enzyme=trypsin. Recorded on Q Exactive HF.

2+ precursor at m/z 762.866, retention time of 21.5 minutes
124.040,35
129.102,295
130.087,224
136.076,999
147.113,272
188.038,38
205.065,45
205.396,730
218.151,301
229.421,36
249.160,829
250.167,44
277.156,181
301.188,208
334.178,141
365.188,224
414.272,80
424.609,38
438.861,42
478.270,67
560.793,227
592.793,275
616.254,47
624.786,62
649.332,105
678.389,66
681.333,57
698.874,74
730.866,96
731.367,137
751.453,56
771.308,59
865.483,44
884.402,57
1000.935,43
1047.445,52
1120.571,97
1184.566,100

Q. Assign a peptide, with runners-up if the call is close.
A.
#1 YLGM[+15.9949]DNHTVIM[+15.9949]AK, near certain

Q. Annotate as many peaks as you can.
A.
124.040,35 [none]
129.102,295 [y1-H2O]
130.087,224 [y1-NH3]
136.076,999 [Imm-Y]
147.113,272 [y1]
188.038,38 [none]
205.065,45 [internal-GM[+15.9949]]
205.396,730 [none]
218.151,301 [y2]
229.421,36 [none]
249.160,829 [a2]
250.167,44 [none]
277.156,181 [b2]
301.188,208 [y3-CH4SO]
334.178,141 [b3]
365.188,224 [y3]
414.272,80 [y4-CH4SO]
424.609,38 [none]
438.861,42 [none]
478.270,67 [y4]
560.793,227 [none]
592.793,275 [y11-CH4SO²⁺]
616.254,47 [none]
624.786,62 [y11²⁺]
649.332,105 [y12-CH4SO²⁺]
678.389,66 [y6]
681.333,57 [y12²⁺]
698.874,74 [none]
730.866,96 [precursor-CH4SO²⁺]
731.367,137 [precursor-CH4SO²⁺ iso1]
751.453,56 [y7-CH4SO]
771.308,59 [none]
865.483,44 [none]
884.402,57 [none]
1000.935,43 [none]
1047.445,52 [none]
1120.571,97 [none]
1184.566,100 [none]